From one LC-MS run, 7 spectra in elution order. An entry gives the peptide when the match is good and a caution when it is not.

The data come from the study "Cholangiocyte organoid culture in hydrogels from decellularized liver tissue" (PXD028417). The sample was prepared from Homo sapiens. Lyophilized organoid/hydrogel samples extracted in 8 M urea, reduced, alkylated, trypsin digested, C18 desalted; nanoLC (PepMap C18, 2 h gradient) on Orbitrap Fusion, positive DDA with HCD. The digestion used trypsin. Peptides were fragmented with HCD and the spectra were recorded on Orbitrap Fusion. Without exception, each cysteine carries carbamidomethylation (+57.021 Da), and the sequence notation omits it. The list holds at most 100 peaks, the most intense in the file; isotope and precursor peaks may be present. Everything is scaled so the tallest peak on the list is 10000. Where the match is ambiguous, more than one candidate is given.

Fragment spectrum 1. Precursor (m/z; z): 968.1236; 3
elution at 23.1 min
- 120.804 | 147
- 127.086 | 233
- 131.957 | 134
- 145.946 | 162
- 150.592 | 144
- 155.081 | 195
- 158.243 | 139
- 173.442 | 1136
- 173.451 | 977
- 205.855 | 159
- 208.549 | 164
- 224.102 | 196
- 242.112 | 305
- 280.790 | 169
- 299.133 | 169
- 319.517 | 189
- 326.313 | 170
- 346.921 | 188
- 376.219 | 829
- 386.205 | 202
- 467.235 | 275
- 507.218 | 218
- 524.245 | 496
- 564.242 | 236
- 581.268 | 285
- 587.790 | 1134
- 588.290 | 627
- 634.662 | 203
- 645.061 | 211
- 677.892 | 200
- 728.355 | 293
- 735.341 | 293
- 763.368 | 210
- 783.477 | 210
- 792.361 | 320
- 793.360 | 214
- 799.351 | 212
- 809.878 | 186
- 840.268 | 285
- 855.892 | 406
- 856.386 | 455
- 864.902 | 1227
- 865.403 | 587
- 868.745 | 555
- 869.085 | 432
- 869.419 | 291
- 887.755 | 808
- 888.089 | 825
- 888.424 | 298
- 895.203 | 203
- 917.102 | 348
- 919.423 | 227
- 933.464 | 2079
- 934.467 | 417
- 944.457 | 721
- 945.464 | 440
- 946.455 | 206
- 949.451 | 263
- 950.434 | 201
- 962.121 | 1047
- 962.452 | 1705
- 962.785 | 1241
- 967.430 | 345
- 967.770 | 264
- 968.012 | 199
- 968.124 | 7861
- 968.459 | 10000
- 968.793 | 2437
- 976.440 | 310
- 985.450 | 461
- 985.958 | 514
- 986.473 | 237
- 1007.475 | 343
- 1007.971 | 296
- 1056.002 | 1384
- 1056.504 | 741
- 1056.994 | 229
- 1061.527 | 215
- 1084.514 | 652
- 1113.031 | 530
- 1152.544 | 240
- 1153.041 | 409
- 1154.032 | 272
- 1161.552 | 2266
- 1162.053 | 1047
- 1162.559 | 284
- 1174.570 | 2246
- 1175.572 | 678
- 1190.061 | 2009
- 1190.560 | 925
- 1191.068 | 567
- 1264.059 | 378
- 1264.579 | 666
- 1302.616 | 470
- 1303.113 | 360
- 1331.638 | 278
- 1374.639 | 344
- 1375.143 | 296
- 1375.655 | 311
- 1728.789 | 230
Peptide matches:
- GPSGPQGPGGPP[+15.9949]GPKGNSGEP[+15.9949]GAP[+15.9949]GSKGDTGAK	65%
- GPSGPQGPGGPPGP[+15.9949]KGNSGEP[+15.9949]GAP[+15.9949]GSKGDTGAK	5%
Peak identities, assuming the first: 376.219 -> y4 | 933.464 -> y10 | 467.235 -> y10++ | 1061.527 -> y12 | 1174.570 -> y13 | 587.790 -> y13++ | 1007.475 -> y22++ | 1056.002 -> y23++ | 1084.514 -> y24++ | 1113.031 -> y25++ | 1161.552 -> y26++ | 1190.061 -> y27++ | 1302.616 -> y29++ | 887.755 -> y30+++ | 1374.639 -> y31++ | 155.081 -> b2 | 242.112 -> b3 | 299.133 -> b4 | 524.245 -> b6 | 581.268 -> b7 | 735.341 -> b9 | 792.361 -> b10 | 728.355 -> b17++ | 1728.789 -> b20 | 864.902 -> b20++ | 985.450 -> b23++ | 1152.544 -> y26-H2O++ | 1153.041 -> y26-NH3++ | 224.102 -> b3-H2O | 507.218 -> b6-NH3 | 564.242 -> b7-NH3 | 855.892 -> b20-H2O++ | 976.440 -> b23-H2O++ | 127.086 -> a2 | 962.121 -> parent-H2O+++ | 968.124 -> parent+++ | 386.205 -> int. P[+15.9949]GSK | 588.290 -> y13++ M+1 | 793.360 -> b10 M+1 | 856.386 -> b20-H2O++ M+1 | 865.403 -> b20++ M+1 | 888.089 -> y30+++ M+1 | 888.424 -> y30+++ M+2 | 934.467 -> y10 M+1 | 962.452 -> parent-H2O+++ M+1 | 962.785 -> parent-H2O+++ M+2 | 968.459 -> parent+++ M+1 | 968.793 -> parent+++ M+2 | 985.958 -> b23++ M+1 | 1007.971 -> y22++ M+1 | 1056.504 -> y23++ M+1 | 1162.053 -> y26++ M+1 | 1162.559 -> y26++ M+2 | 1175.572 -> y13 M+1 | 1190.560 -> y27++ M+1 | 1191.068 -> y27++ M+2 | 1303.113 -> y29++ M+1 | 1375.143 -> y31++ M+1 | 1375.655 -> y31++ M+2

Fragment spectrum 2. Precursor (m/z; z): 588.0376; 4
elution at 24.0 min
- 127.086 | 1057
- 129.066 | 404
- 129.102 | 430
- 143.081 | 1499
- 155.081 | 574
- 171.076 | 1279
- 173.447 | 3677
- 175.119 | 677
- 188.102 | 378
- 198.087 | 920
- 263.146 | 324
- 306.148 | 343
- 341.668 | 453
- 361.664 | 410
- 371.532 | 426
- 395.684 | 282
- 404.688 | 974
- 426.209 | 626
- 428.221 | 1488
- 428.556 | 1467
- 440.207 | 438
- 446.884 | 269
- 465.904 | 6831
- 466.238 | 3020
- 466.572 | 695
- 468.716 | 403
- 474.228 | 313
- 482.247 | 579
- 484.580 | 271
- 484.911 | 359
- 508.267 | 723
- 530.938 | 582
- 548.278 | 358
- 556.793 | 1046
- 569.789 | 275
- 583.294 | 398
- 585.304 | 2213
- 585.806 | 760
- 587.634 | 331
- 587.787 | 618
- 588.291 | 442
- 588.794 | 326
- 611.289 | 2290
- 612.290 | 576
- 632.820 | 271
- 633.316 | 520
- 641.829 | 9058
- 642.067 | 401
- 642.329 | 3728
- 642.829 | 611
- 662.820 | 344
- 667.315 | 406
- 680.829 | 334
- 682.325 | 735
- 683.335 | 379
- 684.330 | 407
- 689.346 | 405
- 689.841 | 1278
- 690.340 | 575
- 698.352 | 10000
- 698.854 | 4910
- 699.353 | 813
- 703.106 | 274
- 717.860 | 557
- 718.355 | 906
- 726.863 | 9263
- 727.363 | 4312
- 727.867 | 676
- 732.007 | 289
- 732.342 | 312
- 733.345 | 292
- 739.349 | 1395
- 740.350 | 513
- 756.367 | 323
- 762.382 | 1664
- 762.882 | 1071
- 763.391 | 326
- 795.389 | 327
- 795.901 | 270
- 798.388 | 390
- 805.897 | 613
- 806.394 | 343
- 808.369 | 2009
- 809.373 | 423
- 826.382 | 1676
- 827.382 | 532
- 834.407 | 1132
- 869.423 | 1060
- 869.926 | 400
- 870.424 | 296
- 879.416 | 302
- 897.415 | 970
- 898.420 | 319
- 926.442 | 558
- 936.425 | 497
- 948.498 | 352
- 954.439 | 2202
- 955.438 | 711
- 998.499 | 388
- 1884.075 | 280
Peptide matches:
- RGPNGEAGSAGP[+15.9949]P[+15.9949]GPP[+15.9949]GLRGSP[+15.9949]GSR	75%
Peak identities: 175.119 -> y1 | 508.267 -> y10++ | 556.793 -> y11++ | 371.532 -> y11+++ | 585.304 -> y12++ | 641.829 -> y13++ | 428.221 -> y13+++ | 698.352 -> y14++ | 465.904 -> y14+++ | 726.863 -> y15++ | 484.911 -> y15+++ | 762.382 -> y16++ | 805.897 -> y17++ | 834.407 -> y18++ | 482.247 -> b5 | 611.289 -> b6 | 306.148 -> b6++ | 682.325 -> b7 | 341.668 -> b7++ | 739.349 -> b8 | 826.382 -> b9 | 897.415 -> b10 | 954.439 -> b11 | 998.499 -> y10-NH3 | 548.278 -> y11-NH3++ | 632.820 -> y13-H2O++ | 633.316 -> y13-NH3++ | 689.346 -> y14-H2O++ | 689.841 -> y14-NH3++ | 717.860 -> y15-H2O++ | 718.355 -> y15-NH3++ | 361.664 -> b8-NH3++ | 808.369 -> b9-H2O | 404.688 -> b9-H2O++ | 440.207 -> b10-H2O++ | 936.425 -> b11-H2O | 468.716 -> b11-H2O++ | 583.294 -> a6 | 798.388 -> a9 | 869.423 -> a10 | 926.442 -> a11 | 127.086 -> int. GP-CO | 129.066 -> int. AG | 143.081 -> int. GP[+15.9949]-CO | 155.081 -> int. GP | 171.076 -> int. GP[+15.9949] | 428.556 -> y13+++ M+1 | 466.238 -> y14+++ M+1 | 466.572 -> y14+++ M+2 | 585.806 -> y12++ M+1 | 612.290 -> b6 M+1 | 642.329 -> y13++ M+1 | 642.829 -> y13++ M+2 | 683.335 -> b7 M+1 | 690.340 -> y14-NH3++ M+1 | 698.854 -> y14++ M+1 | 699.353 -> y14++ M+2 | 727.363 -> y15++ M+1 | 727.867 -> y15++ M+2 | 740.350 -> b8 M+1 | 762.882 -> y16++ M+1 | 763.391 -> y16++ M+2 | 806.394 -> y17++ M+1 | 809.373 -> b9-H2O M+1 | 827.382 -> b9 M+1 | 870.424 -> a10 M+1 | 898.420 -> b10 M+1 | 955.438 -> b11 M+1

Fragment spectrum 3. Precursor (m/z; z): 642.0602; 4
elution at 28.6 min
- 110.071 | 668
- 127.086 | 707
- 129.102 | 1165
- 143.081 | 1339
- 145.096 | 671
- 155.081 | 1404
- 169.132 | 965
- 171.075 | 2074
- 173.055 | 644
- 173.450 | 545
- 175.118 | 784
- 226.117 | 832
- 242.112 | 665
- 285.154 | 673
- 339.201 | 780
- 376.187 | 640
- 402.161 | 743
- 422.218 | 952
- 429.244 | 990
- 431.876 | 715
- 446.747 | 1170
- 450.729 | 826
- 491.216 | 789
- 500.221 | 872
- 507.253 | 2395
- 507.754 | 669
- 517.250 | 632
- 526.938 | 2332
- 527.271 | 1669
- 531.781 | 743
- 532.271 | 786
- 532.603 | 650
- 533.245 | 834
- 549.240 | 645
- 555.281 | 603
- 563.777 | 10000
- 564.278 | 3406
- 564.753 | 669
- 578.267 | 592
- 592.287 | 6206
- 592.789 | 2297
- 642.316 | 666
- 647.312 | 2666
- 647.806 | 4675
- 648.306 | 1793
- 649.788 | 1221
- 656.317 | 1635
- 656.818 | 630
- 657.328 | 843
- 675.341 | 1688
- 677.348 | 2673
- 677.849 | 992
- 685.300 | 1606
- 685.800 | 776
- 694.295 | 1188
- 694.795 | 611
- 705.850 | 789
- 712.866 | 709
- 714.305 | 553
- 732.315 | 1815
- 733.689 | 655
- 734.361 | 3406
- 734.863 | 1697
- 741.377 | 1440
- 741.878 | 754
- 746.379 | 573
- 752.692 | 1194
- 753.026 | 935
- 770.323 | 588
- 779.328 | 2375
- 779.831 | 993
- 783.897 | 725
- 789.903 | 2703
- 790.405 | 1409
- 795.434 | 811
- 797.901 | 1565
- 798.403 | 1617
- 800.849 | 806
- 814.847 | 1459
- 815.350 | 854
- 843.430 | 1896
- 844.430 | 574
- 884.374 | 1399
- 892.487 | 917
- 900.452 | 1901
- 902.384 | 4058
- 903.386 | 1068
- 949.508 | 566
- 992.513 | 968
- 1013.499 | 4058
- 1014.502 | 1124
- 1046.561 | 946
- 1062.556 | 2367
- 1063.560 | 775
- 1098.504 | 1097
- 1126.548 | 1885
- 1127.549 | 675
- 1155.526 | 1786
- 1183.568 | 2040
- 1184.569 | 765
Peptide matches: unknown

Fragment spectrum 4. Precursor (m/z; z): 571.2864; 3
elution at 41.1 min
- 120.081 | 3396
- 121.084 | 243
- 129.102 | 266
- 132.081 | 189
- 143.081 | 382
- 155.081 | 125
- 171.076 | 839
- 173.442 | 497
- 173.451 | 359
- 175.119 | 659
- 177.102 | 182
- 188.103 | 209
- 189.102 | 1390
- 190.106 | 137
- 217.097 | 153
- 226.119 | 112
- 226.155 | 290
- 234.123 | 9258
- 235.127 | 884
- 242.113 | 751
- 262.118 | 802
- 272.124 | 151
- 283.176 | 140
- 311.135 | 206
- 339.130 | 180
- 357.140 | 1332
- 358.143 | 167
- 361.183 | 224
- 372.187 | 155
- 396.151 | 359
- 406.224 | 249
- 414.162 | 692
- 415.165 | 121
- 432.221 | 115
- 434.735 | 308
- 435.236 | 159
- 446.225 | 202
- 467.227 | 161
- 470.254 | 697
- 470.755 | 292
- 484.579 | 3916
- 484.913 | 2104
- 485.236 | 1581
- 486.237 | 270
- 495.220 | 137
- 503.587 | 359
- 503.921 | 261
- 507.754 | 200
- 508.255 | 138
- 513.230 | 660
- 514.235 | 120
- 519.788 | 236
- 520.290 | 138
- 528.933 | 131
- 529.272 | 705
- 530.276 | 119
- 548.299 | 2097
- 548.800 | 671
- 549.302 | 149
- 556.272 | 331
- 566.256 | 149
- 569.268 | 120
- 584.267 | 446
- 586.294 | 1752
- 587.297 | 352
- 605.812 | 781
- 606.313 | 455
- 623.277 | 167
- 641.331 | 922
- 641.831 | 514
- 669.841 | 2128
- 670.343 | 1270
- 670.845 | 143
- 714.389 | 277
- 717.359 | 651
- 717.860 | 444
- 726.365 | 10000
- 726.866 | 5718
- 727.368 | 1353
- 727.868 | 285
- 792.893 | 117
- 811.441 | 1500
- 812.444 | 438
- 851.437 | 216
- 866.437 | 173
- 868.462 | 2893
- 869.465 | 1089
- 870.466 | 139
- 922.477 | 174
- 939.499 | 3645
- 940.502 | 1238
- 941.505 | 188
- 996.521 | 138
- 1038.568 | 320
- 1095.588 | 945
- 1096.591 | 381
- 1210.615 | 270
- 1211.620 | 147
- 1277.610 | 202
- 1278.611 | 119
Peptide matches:
- GFPGQ[+0.9840]DGLAGPKGAPGER	85%
Peak identities: 175.119 -> y1 | 361.183 -> y3 | 529.272 -> y5 | 586.294 -> y6 | 714.389 -> y7 | 811.441 -> y8 | 406.224 -> y8++ | 868.462 -> y9 | 434.735 -> y9++ | 939.499 -> y10 | 470.254 -> y10++ | 569.268 -> y6-NH3 | 851.437 -> y9-NH3 | 922.477 -> y10-NH3 | 177.102 -> a2 | 226.119 -> int. AGP | 283.176 -> int. GPK | 120.081 -> imm(F) | 121.084 -> imm(F) M+1 | 435.236 -> y9++ M+1 | 470.755 -> y10++ M+1 | 530.276 -> y5 M+1 | 587.297 -> y6 M+1 | 812.444 -> y8 M+1 | 869.465 -> y9 M+1 | 870.466 -> y9 M+2 | 940.502 -> y10 M+1 | 941.505 -> y10 M+2

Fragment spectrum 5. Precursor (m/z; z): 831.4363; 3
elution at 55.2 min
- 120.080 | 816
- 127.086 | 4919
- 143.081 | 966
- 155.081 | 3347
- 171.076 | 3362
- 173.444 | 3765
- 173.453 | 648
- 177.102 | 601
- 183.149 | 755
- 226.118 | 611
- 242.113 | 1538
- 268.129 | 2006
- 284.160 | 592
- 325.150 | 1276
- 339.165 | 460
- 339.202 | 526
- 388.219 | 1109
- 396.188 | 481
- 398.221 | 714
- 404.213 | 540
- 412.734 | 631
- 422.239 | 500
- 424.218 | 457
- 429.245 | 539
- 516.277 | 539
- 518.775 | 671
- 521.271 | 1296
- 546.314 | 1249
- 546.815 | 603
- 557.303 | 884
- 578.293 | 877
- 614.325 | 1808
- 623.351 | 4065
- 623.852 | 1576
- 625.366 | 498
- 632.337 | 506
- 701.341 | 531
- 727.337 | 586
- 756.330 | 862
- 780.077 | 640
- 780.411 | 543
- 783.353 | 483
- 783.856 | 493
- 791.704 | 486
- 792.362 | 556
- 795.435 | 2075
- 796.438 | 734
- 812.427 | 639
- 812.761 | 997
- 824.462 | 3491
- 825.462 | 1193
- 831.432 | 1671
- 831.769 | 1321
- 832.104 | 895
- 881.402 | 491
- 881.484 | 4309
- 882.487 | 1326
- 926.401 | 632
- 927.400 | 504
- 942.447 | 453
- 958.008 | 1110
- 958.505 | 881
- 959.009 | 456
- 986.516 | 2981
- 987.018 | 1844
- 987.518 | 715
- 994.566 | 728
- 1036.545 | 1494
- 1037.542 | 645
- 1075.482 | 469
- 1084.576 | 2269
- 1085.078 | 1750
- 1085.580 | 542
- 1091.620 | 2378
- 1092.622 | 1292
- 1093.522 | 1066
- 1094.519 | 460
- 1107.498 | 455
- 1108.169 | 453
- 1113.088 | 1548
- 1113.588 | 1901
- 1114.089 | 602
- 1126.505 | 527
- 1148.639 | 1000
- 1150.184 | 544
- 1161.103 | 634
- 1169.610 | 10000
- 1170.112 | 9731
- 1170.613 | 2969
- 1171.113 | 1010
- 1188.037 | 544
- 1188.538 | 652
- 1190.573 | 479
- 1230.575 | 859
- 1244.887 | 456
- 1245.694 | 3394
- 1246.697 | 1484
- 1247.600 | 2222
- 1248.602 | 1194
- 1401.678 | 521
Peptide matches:
- GPP[+15.9949]GPVGPSGKEGNPGPLGPIGP[+15.9949]P[+15.9949]GVR	75%
Peak identities: 557.303 -> y5 | 614.325 -> y6 | 824.462 -> y8 | 412.734 -> y8++ | 881.484 -> y9 | 994.566 -> y10 | 1091.620 -> y11 | 546.314 -> y11++ | 1148.639 -> y12 | 1245.694 -> y13 | 623.351 -> y13++ | 958.008 -> y20++ | 986.516 -> y21++ | 1084.576 -> y23++ | 1113.088 -> y24++ | 1169.610 -> y25++ | 780.077 -> y25+++ | 812.427 -> y26+++ | 155.081 -> b2 | 268.129 -> b3 | 325.150 -> b4 | 521.271 -> b6 | 578.293 -> b7 | 1247.600 -> b14 | 1401.678 -> b16 | 701.341 -> b16++ | 1161.103 -> y25-NH3++ | 1230.575 -> b14-NH3 | 127.086 -> a2 | 831.432 -> parent+++ | 143.081 -> int. P[+15.9949]G-CO | 171.076 -> int. P[+15.9949]G | 242.113 -> int. GPS | 284.160 -> int. IGP[+15.9949] | 422.239 -> int. PGPLG | 424.218 -> int. P[+15.9949]GPVG | 546.815 -> y11++ M+1 | 623.852 -> y13++ M+1 | 780.411 -> y25+++ M+1 | 812.761 -> y26+++ M+1 | 825.462 -> y8 M+1 | 831.769 -> parent+++ M+1 | 832.104 -> parent+++ M+2 | 882.487 -> y9 M+1 | 958.505 -> y20++ M+1 | 959.009 -> y20++ M+2 | 987.018 -> y21++ M+1 | 987.518 -> y21++ M+2 | 1085.078 -> y23++ M+1 | 1085.580 -> y23++ M+2 | 1092.622 -> y11 M+1 | 1113.588 -> y24++ M+1 | 1114.089 -> y24++ M+2 | 1170.112 -> y25++ M+1 | 1170.613 -> y25++ M+2 | 1171.113 -> y25++ M+3 | 1246.697 -> y13 M+1 | 1248.602 -> b14 M+1

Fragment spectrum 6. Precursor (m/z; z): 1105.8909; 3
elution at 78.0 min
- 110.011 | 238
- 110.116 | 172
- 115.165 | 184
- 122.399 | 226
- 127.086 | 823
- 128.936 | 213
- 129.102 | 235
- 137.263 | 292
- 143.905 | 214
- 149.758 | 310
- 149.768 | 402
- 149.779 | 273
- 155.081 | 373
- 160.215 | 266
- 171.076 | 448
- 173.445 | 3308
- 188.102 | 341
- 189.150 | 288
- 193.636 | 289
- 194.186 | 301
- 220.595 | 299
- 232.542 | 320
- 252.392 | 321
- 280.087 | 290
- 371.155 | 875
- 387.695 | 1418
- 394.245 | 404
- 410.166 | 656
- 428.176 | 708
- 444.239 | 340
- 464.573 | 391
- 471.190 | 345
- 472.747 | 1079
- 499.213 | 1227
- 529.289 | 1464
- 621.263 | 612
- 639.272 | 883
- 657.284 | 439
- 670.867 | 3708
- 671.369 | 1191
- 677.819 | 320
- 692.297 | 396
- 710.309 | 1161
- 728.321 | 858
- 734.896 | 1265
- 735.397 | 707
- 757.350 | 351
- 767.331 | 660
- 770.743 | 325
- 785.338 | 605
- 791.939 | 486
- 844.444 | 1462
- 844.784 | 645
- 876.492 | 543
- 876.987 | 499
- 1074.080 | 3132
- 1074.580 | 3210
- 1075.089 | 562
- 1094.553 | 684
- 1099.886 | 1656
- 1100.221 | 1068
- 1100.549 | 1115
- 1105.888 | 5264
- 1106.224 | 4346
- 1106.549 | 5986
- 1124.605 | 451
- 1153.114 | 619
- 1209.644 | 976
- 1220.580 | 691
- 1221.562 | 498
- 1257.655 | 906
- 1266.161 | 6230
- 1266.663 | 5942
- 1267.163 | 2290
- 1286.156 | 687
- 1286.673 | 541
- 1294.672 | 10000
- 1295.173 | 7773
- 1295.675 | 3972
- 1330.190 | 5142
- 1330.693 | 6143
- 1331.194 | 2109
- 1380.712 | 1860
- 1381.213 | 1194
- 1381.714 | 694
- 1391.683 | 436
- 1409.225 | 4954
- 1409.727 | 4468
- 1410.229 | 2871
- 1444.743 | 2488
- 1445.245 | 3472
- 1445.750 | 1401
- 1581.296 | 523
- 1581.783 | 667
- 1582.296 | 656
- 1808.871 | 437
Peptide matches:
- GPSGEAGTAGP[+15.9949]P[+15.9949]GTP[+15.9949]GPQGLLGAP[+15.9949]GILGLP[+15.9949]GSRGER	70%
Peak identities: 387.695 -> y7++ | 444.239 -> y8++ | 472.747 -> y9++ | 529.289 -> y10++ | 670.867 -> y13++ | 734.896 -> y15++ | 876.492 -> y18++ | 1074.080 -> y22++ | 1124.605 -> y23++ | 1153.114 -> y24++ | 1209.644 -> y25++ | 1266.161 -> y26++ | 1294.672 -> y27++ | 1330.190 -> y28++ | 1380.712 -> y29++ | 1409.225 -> y30++ | 1444.743 -> y31++ | 1581.296 -> y34++ | 155.081 -> b2 | 428.176 -> b5 | 499.213 -> b6 | 657.284 -> b8 | 728.321 -> b9 | 785.338 -> b10 | 757.350 -> y7-NH3 | 1257.655 -> y26-NH3++ | 1286.156 -> y27-NH3++ | 410.166 -> b5-H2O | 639.272 -> b8-H2O | 710.309 -> b9-H2O | 767.331 -> b10-H2O | 127.086 -> a2 | 1099.886 -> parent-H2O+++ | 1105.888 -> parent+++ | 171.076 -> int. GP[+15.9949] | 371.155 -> int. PSGE | 671.369 -> y13++ M+1 | 735.397 -> y15++ M+1 | 876.987 -> y18++ M+1 | 1074.580 -> y22++ M+1 | 1075.089 -> y22++ M+2 | 1100.221 -> parent-H2O+++ M+1 | 1100.549 -> parent-H2O+++ M+2 | 1106.224 -> parent+++ M+1 | 1266.663 -> y26++ M+1 | 1267.163 -> y26++ M+2 | 1295.173 -> y27++ M+1 | 1295.675 -> y27++ M+2 | 1330.693 -> y28++ M+1 | 1331.194 -> y28++ M+2 | 1381.213 -> y29++ M+1 | 1381.714 -> y29++ M+2 | 1409.727 -> y30++ M+1 | 1410.229 -> y30++ M+2 | 1445.245 -> y31++ M+1 | 1445.750 -> y31++ M+2

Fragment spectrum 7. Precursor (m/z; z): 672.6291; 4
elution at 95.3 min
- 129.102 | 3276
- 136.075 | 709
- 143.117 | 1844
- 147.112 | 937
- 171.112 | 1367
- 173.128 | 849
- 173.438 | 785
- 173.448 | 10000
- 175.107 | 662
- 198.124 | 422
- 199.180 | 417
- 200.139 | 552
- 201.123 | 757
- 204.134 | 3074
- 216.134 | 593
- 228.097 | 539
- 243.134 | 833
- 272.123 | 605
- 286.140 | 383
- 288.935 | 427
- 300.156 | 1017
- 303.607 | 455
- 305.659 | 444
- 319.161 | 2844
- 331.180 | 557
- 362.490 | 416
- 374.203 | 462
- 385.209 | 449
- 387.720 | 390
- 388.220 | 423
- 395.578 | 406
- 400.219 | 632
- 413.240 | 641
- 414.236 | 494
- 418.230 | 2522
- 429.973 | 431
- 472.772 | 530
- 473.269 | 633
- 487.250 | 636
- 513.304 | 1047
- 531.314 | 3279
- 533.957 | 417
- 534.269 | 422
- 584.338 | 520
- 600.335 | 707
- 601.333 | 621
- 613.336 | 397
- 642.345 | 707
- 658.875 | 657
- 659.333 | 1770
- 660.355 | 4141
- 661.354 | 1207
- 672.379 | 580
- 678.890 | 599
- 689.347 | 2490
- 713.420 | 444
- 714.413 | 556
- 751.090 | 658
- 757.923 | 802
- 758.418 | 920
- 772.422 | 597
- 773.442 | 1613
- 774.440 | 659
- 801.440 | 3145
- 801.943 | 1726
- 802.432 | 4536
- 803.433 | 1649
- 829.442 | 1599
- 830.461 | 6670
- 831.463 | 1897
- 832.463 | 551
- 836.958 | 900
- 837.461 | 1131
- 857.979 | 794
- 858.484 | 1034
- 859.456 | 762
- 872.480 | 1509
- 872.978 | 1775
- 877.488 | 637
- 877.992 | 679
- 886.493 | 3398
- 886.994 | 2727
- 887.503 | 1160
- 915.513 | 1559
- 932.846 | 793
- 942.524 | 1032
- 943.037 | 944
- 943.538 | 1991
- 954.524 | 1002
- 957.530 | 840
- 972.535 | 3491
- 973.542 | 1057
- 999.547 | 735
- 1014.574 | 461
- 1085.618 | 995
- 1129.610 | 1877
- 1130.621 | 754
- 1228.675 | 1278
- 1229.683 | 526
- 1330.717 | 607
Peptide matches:
- TSSQNGVLLGISTAKVDAIGLELVDGK isolated at M+2	75%
- TSSQN[+0.9840]GVLLGISTAKVDAIGLELVDGK isolated at M+1	10%
Peak identities, assuming the first: 147.112 -> y1 | 204.134 -> y2 | 319.161 -> y3 | 418.230 -> y4 | 531.314 -> y5 | 660.355 -> y6 | 773.442 -> y7 | 830.461 -> y8 | 943.538 -> y9 | 1014.574 -> y10 | 1129.610 -> y11 | 1228.675 -> y12 | 678.890 -> y13++ | 714.413 -> y14++ | 129.102 -> y1-H2O | 400.219 -> y4-H2O | 513.304 -> y5-H2O | 642.345 -> y6-H2O | 272.123 -> int. VDG | 286.140 -> int. VDA | 300.156 -> int. DAI | 385.209 -> int. LVDG | 388.220 -> int. STAK | 413.240 -> int. IGLE | 414.236 -> int. AKVD | 661.354 -> y6 M+1 | 774.440 -> y7 M+1 | 831.463 -> y8 M+1 | 832.463 -> y8 M+2 | 1130.621 -> y11 M+1 | 1229.683 -> y12 M+1